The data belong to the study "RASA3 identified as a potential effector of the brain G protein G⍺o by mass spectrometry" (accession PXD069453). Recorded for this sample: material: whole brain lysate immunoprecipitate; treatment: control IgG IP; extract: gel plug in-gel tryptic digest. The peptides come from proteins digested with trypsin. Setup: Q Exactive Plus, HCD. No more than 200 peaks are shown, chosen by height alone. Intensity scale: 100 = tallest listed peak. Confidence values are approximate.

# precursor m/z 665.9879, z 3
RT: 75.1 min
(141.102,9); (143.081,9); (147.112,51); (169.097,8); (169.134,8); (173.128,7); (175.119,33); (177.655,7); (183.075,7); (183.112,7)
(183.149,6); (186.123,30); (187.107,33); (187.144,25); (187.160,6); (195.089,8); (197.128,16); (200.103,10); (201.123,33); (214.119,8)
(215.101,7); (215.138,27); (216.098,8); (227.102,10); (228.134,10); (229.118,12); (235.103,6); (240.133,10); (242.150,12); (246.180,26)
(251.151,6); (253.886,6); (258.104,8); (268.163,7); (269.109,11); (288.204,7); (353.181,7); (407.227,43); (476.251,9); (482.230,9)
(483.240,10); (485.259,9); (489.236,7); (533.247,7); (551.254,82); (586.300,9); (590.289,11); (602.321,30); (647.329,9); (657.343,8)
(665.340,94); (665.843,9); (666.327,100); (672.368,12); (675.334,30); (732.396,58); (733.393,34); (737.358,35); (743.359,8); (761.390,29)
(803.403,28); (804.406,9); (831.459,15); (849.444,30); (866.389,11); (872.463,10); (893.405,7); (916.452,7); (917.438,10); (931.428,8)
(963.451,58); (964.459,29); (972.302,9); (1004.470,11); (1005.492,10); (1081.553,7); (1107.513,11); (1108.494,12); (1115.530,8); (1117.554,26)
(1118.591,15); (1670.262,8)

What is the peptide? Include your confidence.
HGSPTAPIGAGSPEFTEQGR
ID confidence: 99%

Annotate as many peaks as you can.
175.119: y1, 195.089: b2, 216.098: internal AGS, 242.150: internal IGA, 268.163: internal PIG, 482.230: y8(2+), 489.236: y4, 533.247: b6-18, 551.254: b6, 590.289: y5, 733.393: a8, 737.358: y6, 761.390: b8, 866.389: y7, 963.451: y8, 964.459: y8 iso1, 1107.513: y10